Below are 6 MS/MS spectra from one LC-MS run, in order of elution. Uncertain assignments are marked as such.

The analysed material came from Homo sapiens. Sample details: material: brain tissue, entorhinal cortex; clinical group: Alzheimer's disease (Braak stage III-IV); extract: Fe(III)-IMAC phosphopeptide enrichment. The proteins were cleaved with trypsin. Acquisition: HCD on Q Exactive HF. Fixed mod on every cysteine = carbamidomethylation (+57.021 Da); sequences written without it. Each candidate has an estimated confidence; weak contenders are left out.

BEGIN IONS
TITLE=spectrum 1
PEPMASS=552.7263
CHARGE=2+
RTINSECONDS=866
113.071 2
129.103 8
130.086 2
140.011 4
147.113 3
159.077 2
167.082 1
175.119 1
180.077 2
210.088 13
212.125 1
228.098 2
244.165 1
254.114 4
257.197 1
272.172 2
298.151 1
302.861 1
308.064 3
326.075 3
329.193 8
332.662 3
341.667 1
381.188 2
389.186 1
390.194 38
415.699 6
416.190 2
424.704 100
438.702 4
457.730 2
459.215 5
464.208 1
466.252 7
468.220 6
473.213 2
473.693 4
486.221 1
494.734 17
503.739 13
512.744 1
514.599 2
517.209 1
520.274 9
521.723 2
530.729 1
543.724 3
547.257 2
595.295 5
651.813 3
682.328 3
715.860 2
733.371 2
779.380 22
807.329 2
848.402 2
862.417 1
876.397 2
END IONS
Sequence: ASS(ph)PSEHGPR (99%)
Assignments:
- 159.077: b2
- 175.119: y1
- 228.098: b3-98
- 272.172: y2
- 298.151: y5(2+)
- 308.064: b3-18
- 326.075: b3
- 329.193: y3
- 332.662: y6-18(2+)
- 341.667: y6(2+)
- 381.188: y7-18(2+)
- 390.194: y7(2+)
- 424.704: y8-98(2+)
- 466.252: y4
- 468.220: y9-98(2+)
- 473.693: y8(2+)
- 503.739: precursor-98(2+)
- 517.209: y9(2+)
- 543.724: precursor-18(2+)
- 595.295: y5
- 682.328: y6
- 779.380: y7
- 848.402: y8-98

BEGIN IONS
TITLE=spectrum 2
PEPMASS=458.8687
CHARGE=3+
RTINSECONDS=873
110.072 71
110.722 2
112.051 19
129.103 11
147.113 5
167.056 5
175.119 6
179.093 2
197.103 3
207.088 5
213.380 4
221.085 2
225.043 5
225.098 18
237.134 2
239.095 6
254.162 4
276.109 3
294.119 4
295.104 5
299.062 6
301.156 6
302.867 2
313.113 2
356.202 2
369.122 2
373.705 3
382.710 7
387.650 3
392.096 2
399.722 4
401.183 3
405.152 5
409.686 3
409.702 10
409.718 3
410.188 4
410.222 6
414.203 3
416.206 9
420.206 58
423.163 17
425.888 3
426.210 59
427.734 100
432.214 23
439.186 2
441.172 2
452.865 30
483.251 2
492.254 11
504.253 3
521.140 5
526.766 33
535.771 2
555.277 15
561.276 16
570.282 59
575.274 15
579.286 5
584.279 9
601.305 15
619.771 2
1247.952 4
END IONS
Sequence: HSS(ph)EPRPGAGSGR (95%)
Assignments:
- 110.072: immonium H
- 175.119: y1
- 197.103: a2
- 207.088: b2-18
- 225.098: b2
- 254.162: PR internal
- 294.119: b3-98
- 301.156: y7(2+)
- 387.650: b6(2+)
- 392.096: b3
- 423.163: b4-98
- 426.210: precursor-98(3+)
- 427.734: y9(2+)
- 452.865: precursor-18(3+)
- 483.251: y10-18(2+)
- 492.254: y10(2+)
- 504.253: y6
- 521.140: b4
- 526.766: y11-98(2+)
- 570.282: y12-98(2+)
- 584.279: y7-17
- 601.305: y7

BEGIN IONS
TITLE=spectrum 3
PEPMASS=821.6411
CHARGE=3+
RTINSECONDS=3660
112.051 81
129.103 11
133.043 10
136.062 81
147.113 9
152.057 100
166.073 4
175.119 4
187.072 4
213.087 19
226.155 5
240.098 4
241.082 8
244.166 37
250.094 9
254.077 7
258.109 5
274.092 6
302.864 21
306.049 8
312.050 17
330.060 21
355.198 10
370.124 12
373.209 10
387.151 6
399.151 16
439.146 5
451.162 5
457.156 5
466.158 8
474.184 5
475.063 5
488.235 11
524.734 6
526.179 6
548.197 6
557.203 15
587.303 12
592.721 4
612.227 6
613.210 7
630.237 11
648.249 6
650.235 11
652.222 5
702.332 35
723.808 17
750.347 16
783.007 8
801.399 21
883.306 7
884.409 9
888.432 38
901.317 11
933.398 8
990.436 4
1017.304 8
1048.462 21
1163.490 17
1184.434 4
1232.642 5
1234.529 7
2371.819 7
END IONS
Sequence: QEESSSS(ph)SDPDADCSVDVDEPK (50%); or QEESSSSS(ph)DPDADCSVDVDEPK (30%); or QEESS(ph)SSSDPDADCSVDVDEPK (10%); or QEESSS(ph)SSDPDADCSVDVDEPK (5%)
Positional isomers that this scan does not fully resolve.
Assignments, assuming the first:
- 129.103: y1-18
- 133.043: immonium C(cam)
- 147.113: y1
- 226.155: y2-18
- 240.098: b2-18
- 241.082: b2-17
- 244.166: y2
- 258.109: b2
- 355.198: y3-18
- 370.124: b3-17
- 373.209: y3
- 387.151: b3
- 399.151: DPDA internal
- 457.156: b4-17
- 474.184: b4
- 488.235: y4
- 524.734: y9(2+)
- 587.303: y5
- 630.237: b6-18
- 648.249: b6
- 702.332: y6
- 723.808: y13(2+)
- 801.399: y7
- 888.432: y8
- 1017.304: b9
- 1048.462: y9
- 1163.490: y10
- 1234.529: y11

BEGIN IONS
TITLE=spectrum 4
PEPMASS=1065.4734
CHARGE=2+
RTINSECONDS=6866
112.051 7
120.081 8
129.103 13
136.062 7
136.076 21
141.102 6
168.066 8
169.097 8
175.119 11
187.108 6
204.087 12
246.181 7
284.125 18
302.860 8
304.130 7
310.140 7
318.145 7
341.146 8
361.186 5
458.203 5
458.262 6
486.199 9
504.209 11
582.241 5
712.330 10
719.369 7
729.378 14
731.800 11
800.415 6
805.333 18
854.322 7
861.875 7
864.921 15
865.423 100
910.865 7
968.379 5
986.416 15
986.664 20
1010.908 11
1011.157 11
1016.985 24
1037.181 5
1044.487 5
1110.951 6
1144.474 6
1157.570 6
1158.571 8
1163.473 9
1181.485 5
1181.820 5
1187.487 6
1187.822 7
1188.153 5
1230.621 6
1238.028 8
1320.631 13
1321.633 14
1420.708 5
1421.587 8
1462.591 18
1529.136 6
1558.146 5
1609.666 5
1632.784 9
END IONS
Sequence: YS(ph)APPDVYLDEAPSSPDVK (90%)
Assignments:
- 129.103: y1-18
- 136.076: immonium Y
- 246.181: y2
- 304.130: b3-98
- 458.262: y4
- 712.330: b7-98
- 729.378: y7
- 800.415: y8
- 864.921: y16(2+)
- 1044.487: y10
- 1157.570: y11
- 1158.571: y11 M+1
- 1320.631: y12
- 1321.633: y12 M+1

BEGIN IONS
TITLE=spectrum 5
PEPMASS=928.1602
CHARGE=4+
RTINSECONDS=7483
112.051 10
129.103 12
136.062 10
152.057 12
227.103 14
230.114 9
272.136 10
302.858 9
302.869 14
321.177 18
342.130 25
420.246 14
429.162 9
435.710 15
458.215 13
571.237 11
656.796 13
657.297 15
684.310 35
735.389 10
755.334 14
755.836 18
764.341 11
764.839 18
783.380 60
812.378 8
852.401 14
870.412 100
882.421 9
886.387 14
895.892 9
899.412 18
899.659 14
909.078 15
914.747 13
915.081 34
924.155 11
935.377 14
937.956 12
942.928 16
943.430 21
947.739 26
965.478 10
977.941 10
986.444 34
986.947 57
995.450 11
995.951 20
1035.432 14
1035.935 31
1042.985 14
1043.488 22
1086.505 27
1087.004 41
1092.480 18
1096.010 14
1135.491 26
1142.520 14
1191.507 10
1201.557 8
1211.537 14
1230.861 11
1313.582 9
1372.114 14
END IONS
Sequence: DRWPEVSPEDTQSLSLSEES(ph)PS(ph)KETSLDVSSK (60%); or DRWPEVSPEDTQSLSLS(ph)EES(ph)PSKETSLDVSSK (30%); or DRWPEVSPEDTQSLSLS(ph)EESPS(ph)KETSLDVSSK (10%)
Positional isomers that this scan does not fully resolve.
Assignments, assuming the first:
- 129.103: y1-18
- 227.103: PE internal
- 230.114: TQ internal
- 272.136: b2
- 321.177: y3
- 342.130: PED internal
- 420.246: y4
- 429.162: SPED internal
- 435.710: b7(2+)
- 458.215: b3
- 571.237: PEDTQ internal
- 656.796: b11(2+)
- 657.297: b11(2+) M+1
- 684.310: b5
- 735.389: y7
- 755.334: b13-18(2+)
- 755.836: b13-18(2+) M+1
- 764.341: b13(2+)
- 764.839: b13(2+) M+1
- 783.380: b6
- 852.401: b7-18
- 870.412: b7
- 886.387: y16-98(2+)
- 935.377: y16(2+)
- 942.928: y17-98(2+)
- 943.430: y17-98(2+) M+1
- 965.478: y9
- 986.444: y18-98(2+)
- 986.947: y18-98(2+) M+1
- 1035.432: y18(2+)
- 1035.935: y18(2+) M+1
- 1042.985: y19-98(2+)
- 1043.488: y19-98(2+) M+1
- 1086.505: y20-98(2+)
- 1087.004: y20-98(2+) M+1
- 1135.491: y20(2+)
- 1211.537: b10

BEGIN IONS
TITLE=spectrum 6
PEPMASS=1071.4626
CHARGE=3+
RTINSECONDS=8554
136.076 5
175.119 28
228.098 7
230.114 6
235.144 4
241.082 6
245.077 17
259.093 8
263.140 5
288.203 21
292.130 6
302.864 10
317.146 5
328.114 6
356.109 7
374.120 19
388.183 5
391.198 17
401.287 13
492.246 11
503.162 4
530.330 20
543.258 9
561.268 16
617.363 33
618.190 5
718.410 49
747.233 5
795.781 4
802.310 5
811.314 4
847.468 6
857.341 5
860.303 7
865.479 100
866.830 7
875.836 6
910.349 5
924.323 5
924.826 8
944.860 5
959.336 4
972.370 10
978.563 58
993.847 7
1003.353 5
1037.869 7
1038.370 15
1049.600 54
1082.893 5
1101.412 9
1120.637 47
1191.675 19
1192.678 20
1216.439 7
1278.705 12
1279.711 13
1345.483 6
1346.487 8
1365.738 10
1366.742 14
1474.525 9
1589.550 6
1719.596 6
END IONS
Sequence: VYQTS(ph)PTDEDEEDEESSAAALFTSELLR (95%)
Assignments:
- 136.076: immonium Y
- 175.119: y1
- 230.114: QT internal
- 235.144: a2
- 241.082: EE-18 internal
- 245.077: DE internal
- 259.093: EE internal
- 263.140: b2
- 288.203: y2
- 292.130: YQ internal
- 317.146: SSAA internal
- 356.109: EDE-18 internal
- 374.120: EDE internal
- 391.198: b3
- 401.287: y3
- 492.246: b4
- 503.162: EDEE internal
- 530.330: y4
- 561.268: b5-98
- 617.363: y5
- 718.410: y6
- 847.468: y7-18
- 857.341: b7
- 865.479: y7
- 972.370: b8
- 978.563: y8
- 1049.600: y9
- 1101.412: b9
- 1120.637: y10
- 1191.675: y11
- 1192.678: y11 M+1
- 1216.439: b10
- 1278.705: y12
- 1279.711: y12 M+1
- 1345.483: b11
- 1346.487: b11 M+1
- 1365.738: y13
- 1366.742: y13 M+1
- 1474.525: b12
- 1589.550: b13